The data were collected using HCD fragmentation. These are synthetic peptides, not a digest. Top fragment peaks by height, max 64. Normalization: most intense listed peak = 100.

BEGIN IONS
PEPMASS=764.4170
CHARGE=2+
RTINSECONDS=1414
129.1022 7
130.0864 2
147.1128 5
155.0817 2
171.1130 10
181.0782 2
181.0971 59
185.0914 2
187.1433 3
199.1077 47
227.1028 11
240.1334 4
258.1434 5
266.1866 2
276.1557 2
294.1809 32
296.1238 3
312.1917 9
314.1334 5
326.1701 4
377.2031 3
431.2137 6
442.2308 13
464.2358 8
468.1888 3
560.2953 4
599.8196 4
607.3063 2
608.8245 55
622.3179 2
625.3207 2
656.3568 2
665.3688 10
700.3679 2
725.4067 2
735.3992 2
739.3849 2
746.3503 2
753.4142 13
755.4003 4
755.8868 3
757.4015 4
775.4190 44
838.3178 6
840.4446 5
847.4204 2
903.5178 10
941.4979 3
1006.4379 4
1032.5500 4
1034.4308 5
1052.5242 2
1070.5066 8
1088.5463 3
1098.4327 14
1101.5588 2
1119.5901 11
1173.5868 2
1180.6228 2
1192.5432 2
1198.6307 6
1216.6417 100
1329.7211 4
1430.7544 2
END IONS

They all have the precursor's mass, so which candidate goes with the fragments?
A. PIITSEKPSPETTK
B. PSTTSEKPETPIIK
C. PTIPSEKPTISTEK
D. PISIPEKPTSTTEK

C, sequence PTIPSEKPTISTEK.

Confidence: near certain, 99%
Fragment assignments: y11 1216.64; b2-H2O 181.10; y11++ 608.82; b2 199.11; y7 775.42; b3-H2O 294.18; b7 753.41; internal PSEK 442.23; y10 1119.59; a2 171.11; y8 903.52; y12++ 665.37; b3 312.19; y4 464.24; y1-H2O 129.10; y11-H2O 1198.63; internal ISTE 431.21; internal PSE 314.13; y2-H2O 258.14; y1 147.11; y11-H2O++ 599.82; y7-H2O 757.40; y12 1329.72; y9 1032.55; y10++ 560.30; internal PSE-H2O 296.12; y3 377.20; y12-H2O++ 656.36; b7-H2O 735.40; y2 276.16; b6-H2O 607.31; b6 625.32; internal PS 185.09; y1-NH3 130.09